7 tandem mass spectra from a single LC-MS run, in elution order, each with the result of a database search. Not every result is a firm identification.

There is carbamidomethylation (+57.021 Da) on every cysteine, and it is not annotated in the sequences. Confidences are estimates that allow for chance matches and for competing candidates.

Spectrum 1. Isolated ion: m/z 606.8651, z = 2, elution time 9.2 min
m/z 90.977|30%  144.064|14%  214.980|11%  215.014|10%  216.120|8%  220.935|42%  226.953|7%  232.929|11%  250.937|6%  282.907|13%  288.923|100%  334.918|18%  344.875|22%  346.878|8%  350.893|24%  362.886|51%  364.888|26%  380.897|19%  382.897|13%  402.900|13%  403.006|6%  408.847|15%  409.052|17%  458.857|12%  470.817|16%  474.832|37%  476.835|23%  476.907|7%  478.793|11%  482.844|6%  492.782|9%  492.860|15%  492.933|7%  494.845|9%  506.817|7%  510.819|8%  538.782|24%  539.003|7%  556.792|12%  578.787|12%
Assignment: no reliable match

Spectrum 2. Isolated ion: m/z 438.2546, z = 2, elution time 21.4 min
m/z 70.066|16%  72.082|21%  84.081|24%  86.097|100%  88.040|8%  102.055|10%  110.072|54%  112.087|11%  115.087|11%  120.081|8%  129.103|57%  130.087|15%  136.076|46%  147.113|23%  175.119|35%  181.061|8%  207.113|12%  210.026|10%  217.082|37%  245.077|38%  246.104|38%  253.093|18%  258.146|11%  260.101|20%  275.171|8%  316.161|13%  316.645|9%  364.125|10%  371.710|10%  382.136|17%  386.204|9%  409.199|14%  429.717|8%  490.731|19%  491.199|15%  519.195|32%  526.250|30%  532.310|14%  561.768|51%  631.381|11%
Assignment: none found

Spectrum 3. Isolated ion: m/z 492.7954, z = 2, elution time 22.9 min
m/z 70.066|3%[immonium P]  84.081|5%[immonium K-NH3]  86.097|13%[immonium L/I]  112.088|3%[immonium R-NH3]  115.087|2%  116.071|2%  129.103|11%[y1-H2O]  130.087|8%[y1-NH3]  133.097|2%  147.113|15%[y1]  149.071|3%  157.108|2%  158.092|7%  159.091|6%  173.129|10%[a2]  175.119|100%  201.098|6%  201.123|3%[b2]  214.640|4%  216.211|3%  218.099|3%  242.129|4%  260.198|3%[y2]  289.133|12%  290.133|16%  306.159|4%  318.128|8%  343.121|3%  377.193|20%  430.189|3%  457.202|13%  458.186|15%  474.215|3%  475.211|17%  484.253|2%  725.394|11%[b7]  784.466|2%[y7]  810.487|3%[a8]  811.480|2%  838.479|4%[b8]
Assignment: TVERPAAIK, 50%

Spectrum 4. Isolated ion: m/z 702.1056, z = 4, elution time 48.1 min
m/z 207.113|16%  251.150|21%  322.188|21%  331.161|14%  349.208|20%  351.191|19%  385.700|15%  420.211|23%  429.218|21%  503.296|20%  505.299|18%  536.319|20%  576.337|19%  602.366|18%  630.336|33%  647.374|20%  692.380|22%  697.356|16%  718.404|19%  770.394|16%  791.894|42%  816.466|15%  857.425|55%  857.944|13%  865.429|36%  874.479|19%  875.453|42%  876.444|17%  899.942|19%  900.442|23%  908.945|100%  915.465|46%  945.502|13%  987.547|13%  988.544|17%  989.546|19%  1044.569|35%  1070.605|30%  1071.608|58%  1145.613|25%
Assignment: no confident match

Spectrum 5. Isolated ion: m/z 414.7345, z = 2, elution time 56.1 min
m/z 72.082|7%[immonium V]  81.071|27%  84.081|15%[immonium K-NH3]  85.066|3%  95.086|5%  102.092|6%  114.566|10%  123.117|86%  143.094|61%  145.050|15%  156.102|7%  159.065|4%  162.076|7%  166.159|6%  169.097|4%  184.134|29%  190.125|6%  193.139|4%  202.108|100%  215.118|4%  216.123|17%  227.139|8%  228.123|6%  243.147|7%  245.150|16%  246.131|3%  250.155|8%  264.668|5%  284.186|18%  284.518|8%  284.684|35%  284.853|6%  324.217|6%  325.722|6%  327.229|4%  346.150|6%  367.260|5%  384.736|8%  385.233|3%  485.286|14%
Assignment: VDWPALK, 30%

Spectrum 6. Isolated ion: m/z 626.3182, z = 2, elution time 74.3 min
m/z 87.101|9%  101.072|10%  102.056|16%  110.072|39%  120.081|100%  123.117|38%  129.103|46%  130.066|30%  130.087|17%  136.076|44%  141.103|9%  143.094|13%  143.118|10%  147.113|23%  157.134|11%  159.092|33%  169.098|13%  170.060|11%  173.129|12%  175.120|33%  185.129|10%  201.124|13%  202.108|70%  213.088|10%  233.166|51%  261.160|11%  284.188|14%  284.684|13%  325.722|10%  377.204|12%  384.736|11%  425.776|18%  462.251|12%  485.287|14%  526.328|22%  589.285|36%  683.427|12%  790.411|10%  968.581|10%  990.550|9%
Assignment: unassigned

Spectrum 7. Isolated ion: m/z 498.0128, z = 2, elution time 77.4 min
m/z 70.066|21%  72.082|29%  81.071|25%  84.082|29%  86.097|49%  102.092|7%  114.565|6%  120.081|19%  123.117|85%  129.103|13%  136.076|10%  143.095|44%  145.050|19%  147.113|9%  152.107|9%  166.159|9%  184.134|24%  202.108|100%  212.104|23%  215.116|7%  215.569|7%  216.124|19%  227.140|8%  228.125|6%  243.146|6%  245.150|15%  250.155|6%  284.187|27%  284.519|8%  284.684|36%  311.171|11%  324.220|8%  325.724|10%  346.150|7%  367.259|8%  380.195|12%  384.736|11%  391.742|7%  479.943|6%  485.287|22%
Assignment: not identified

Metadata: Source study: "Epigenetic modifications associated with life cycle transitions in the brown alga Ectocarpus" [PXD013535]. The sample analysed here came from Ectocarpus siliculosus. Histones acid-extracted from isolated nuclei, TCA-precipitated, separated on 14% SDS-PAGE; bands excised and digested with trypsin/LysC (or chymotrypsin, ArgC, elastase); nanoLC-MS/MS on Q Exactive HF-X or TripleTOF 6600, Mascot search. Sample details: strain: Ec32; material: histones from isolated nuclei; extract: acid-extracted histones, SDS-PAGE gel band, protease digest. Proteolysis: trypsin. MS2 spectra: HCD, acquired on Q Exactive HF-X.